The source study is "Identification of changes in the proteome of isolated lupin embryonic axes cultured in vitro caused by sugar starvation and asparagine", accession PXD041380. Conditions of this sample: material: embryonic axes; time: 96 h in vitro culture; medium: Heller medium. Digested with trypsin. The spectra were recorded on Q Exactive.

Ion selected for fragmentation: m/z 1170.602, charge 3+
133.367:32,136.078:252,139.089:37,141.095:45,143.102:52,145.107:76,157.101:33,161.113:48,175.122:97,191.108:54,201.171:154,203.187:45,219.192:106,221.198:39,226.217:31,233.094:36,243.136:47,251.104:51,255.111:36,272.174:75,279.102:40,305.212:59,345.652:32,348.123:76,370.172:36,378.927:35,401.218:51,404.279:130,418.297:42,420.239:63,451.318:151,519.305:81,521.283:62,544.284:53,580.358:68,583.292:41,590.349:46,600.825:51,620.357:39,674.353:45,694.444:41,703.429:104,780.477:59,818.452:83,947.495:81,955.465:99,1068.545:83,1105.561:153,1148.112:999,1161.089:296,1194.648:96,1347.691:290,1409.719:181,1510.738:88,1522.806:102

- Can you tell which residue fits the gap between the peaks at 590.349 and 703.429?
  The gap amounts to 113.080; the matching residue is leucine or isoleucine (L/I) at residue mass 113.084.

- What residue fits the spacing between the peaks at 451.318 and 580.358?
  The observed gap, 129.040, agrees with the residue mass of glutamate (E), 129.043.

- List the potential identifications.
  {"(+304.21)-VDAIDEASLEYNYSIIGGTGLDESLEK(+304.21)": "99%"}

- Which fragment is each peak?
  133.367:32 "?",136.078:252 "immonium Y",139.089:37 "?",141.095:45 "?",143.102:52 "?",145.107:76 "?",157.101:33 "?",161.113:48 "?",175.122:97 "?",191.108:54 "?",201.171:154 "?",203.187:45 "?",219.192:106 "?",221.198:39 "?",226.217:31 "?",233.094:36 "?",243.136:47 "?",251.104:51 "?",255.111:36 "?",272.174:75 "?",279.102:40 "?",305.212:59 "intact tag",345.652:32 "?",348.123:76 "?",370.172:36 "?",378.927:35 "?",401.218:51 "?",404.279:130 "b1",418.297:42 "?",420.239:63 "?",451.318:151 "y1",519.305:81 "b2",521.283:62 "?",544.284:53 "?",580.358:68 "y2",583.292:41 "?",590.349:46 "b3",600.825:51 "?",620.357:39 "?",674.353:45 "?",694.444:41 "?",703.429:104 "b4",780.477:59 "y4",818.452:83 "b5",947.495:81 "b6",955.465:99 "?",1068.545:83 "?",1105.561:153 "b8",1148.112:999 "?",1161.089:296 "?",1194.648:96 "y8",1347.691:290 "b10",1409.719:181 "y11",1510.738:88 "b11",1522.806:102 "y12"